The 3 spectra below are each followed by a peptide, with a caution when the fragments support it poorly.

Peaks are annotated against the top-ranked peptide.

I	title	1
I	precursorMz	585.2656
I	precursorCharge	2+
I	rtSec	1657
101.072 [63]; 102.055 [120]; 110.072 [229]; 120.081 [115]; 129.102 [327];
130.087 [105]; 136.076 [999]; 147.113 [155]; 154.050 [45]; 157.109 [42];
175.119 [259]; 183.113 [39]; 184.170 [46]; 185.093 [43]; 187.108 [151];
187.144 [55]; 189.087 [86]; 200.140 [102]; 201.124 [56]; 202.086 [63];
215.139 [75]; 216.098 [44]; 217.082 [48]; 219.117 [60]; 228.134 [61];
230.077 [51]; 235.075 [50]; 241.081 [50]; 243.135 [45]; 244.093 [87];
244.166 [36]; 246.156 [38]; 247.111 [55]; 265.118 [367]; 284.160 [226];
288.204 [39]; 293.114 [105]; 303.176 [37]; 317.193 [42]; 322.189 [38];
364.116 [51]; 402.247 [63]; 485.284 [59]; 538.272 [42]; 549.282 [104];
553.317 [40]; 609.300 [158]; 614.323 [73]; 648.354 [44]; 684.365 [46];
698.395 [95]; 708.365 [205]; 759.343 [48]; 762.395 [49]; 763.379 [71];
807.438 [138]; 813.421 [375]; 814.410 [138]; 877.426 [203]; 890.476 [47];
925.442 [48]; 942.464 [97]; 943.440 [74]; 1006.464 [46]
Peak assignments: imm(E) (102.055) | imm(Y) (136.076) | y1-H2O (157.109) | y1 (175.119) | a2 (265.118) | y2 (288.204) | b2 (293.114) | y3 (402.247) | y4-CH4SO (485.284) | y4 (549.282) | y5 (648.354) | y6-CH4SO (698.395) | y6 (762.395) | y7-CH4SO (813.421) | y7 (877.426) | y8-CH4SO (942.464) | y8 (1006.464)
Interpretation: YEN(+0.98)NVM(+15.99)NIR
Match probability: 0.55
Alternatives: YENN(+0.98)VM(+15.99)NIR, 0.45

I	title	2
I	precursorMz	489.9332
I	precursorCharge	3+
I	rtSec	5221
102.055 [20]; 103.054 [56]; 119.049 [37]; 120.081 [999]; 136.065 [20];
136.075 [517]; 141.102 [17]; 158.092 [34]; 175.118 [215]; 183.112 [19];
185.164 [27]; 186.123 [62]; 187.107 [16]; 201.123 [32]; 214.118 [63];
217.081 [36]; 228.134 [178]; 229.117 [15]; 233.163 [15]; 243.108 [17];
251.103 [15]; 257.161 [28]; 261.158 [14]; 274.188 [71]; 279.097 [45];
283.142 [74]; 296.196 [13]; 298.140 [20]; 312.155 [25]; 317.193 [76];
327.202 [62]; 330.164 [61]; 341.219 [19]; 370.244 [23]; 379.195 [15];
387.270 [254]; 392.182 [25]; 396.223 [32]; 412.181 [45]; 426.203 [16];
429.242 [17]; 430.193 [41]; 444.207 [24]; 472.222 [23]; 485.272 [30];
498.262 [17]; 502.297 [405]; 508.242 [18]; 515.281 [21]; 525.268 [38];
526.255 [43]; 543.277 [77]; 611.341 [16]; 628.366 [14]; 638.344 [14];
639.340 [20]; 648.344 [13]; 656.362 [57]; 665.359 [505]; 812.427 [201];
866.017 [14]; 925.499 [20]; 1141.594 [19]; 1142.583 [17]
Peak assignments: imm(F) (120.081) | imm(Y) (136.075) | y1-NH3 (158.092) | y1 (175.118) | a2 (186.123) | internal-DI-CO (201.123) | b2 (214.118) | internal-DI (229.117) | internal-IF-CO (233.163) | internal-YD-CO (251.103) | y2-NH3 (257.161) | internal-IF (261.158) | y2 (274.188) | internal-YD (279.097) | y3-NH3 (370.244) | y3 (387.270) | internal-YDL (392.182) | y4-NH3 (485.272) | y4 (502.297) | y5 (665.359) | y6 (812.427)
Interpretation: VNVNDIFYDLVR with an M+1 precursor
Match probability: 0.85
Mods: none | Bonds covered: 7 of 11 | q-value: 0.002

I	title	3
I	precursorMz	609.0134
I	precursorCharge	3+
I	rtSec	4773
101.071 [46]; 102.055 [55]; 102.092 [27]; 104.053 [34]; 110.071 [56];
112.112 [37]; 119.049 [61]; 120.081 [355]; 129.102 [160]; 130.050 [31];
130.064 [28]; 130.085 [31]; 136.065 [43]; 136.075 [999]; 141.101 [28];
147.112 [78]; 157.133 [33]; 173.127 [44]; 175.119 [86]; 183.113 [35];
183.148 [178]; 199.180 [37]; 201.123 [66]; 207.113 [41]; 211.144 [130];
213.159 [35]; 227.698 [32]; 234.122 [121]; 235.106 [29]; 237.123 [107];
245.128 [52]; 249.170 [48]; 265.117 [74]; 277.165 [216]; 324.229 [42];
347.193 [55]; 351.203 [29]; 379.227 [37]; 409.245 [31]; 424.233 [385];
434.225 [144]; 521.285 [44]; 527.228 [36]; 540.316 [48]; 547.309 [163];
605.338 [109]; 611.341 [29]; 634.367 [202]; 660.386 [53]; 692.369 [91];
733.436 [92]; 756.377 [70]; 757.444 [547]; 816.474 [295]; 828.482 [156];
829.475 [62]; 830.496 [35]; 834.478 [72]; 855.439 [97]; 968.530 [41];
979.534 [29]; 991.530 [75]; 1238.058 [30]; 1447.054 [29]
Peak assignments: imm(E) (102.055) | imm(H) (110.071) | a1 (112.112) | imm(F) (120.081) | y1-H2O (129.102) | y1-NH3 (130.085) | imm(Y) (136.075) | y1 (147.112) | internal-VT-CO (173.127) | internal-VT-H2O (183.113) | internal-PL-CO (183.148) | internal-VT (201.123) | internal-YA-CO (207.113) | internal-PL (211.144) | internal-LV (213.159) | internal-YA (235.106) | internal-TY-CO (237.123) | internal-FP (245.128) | a2 (249.170) | internal-TY (265.117) | b2 (277.165) | internal-PII (324.229) | y3 (347.193) | y7++ (379.227) | b3 (424.233) | y4 (434.225) | b4 (521.285) | y5 (547.309) | internal-PIISAE (611.341) | b5 (634.367) | y6 (660.386) | b6 (733.436) | y7 (757.444) | b7-H2O (816.474) | y8 (828.482) | b7 (834.478) | b8-H2O (979.534) | y9 (991.530)
Interpretation: (+26.02)-IHFPLVTYAPIISAEK
Match probability: 0.90
Mods: an acetaldehyde adduct on the N-terminus | Bonds covered: 13 of 15 | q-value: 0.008

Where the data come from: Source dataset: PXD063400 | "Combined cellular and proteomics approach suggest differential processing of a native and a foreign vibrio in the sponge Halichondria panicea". Protease used: trypsin. Spectra were acquired by HCD fragmentation; the instrument was Q Exactive Plus.